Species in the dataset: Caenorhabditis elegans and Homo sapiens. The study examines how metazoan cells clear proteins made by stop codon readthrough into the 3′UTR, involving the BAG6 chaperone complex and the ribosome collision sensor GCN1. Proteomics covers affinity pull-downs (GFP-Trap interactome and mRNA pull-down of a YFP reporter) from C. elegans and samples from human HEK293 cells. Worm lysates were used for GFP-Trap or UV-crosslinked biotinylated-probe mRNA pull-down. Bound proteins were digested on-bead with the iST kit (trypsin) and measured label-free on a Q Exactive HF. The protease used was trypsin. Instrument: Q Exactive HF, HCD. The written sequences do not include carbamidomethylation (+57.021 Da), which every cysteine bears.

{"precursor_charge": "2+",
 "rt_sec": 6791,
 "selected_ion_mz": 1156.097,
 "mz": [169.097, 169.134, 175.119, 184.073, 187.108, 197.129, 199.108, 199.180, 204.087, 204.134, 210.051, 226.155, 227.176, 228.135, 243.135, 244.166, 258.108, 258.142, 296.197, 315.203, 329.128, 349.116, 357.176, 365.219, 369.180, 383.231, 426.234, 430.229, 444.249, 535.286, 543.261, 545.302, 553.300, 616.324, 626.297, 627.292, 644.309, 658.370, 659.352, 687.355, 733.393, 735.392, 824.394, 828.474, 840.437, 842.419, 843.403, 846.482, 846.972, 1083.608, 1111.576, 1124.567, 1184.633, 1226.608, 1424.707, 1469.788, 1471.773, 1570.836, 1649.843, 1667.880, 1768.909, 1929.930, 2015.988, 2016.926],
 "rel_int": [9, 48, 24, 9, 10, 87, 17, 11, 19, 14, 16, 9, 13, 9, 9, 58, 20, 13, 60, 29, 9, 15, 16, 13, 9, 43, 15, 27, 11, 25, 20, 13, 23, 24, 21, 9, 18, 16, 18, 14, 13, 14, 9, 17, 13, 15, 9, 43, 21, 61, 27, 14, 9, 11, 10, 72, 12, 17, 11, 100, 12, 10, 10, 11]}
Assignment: PVVSCTPTPTSTPASGIITEAPK (confident, 99%)
Modified residues: only the fixed ones
Monoisotopic mass: 2310.1777 Da
Bond coverage: 15 of 22
Neutral mass: 2310.179 Da
Order taken from the database: P1-V2, P9-S11, P13-S15, G16-I17, P22-K23
Peak identities:
- internal PA, 169.10
- a2, 169.13
- internal VS, 187.11
- b2, 197.13
- internal TP, 199.11
- internal II-CO, 199.18
- y2-H2O, 226.16
- internal II, 227.18
- y2, 244.17
- b3, 296.20
- y3, 315.20
- internal SCT, 349.12
- internal STPA, 357.18
- b4-H2O, 365.22
- b4, 383.23
- y4-H2O, 426.23
- y4, 444.25
- b5, 543.26
- y5, 545.30
- b6-H2O, 626.30
- b6, 644.31
- y6, 658.37
- y15^2+, 735.39
- b8-H2O, 824.39
- y8, 828.47
- b8, 842.42
- y11, 1083.61
- y12, 1184.63
- y15, 1469.79
- y16, 1570.84
- y17-H2O, 1649.84
- y17, 1667.88
- y18, 1768.91
- y20, 2015.99